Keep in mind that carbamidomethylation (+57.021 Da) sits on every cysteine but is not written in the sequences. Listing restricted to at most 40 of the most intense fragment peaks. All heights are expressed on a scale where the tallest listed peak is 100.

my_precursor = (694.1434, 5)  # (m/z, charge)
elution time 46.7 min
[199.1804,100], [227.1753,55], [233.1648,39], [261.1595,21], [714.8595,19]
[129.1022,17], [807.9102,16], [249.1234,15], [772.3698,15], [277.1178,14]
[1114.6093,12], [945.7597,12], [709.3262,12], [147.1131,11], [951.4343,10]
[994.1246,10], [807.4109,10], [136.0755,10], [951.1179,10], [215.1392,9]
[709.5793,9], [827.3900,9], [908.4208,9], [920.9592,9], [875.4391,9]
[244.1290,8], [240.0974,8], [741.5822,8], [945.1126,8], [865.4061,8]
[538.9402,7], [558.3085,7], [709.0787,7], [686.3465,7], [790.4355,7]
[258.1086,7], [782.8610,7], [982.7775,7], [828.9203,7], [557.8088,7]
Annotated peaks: y(1) +K (147.1131), y(7) (790.4355), y(10) +PNL (1114.6093), y(10)++ (557.8088), y(12)++ +PC (686.3465), y(13)++ +G (714.8595), y(15)++ +LN(deam) (828.9203), b(2) +II (227.1753), b(13)++ (772.3698), y(1)-H2O (129.1022), a(2) (199.1804), internal IF-CO (233.1648), internal EQ-H2O (240.0974), internal FE-CO (249.1234), internal EQ (258.1086), internal IF (261.1595), internal FE (277.1178), y(10)++ isotope (558.3085)
Interpretation: IIIFEQENFQGHSHELN(deam)GPCPNLKETGVEK selected as M+1 [possible]; IIIFEQEN(deam)FQGHSHELN(deam)GPCPNLKETGVEK [unlikely]; IIIFEQ(deam)ENFQGHSHELN(deam)GPCPNLKETGVEK [unlikely]; IIIFEQENFQ(deam)GHSHELN(deam)GPCPNLKETGVEK [unlikely]
Protein: Beta-crystallin B2 (CRYBB2, P43320)
Position in protein: 19-48
Species: Homo sapiens
Neutral mass: 3465.681 Da (M+1 peak)

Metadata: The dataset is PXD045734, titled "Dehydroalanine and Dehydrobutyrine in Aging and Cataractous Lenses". Species of origin: Homo sapiens. Sample conditions: material: lens fiber cells; extract: urea-insoluble fraction; lens region: cortex. Digestion was done with trypsin. Fragmentation: HCD; instrument: Q Exactive.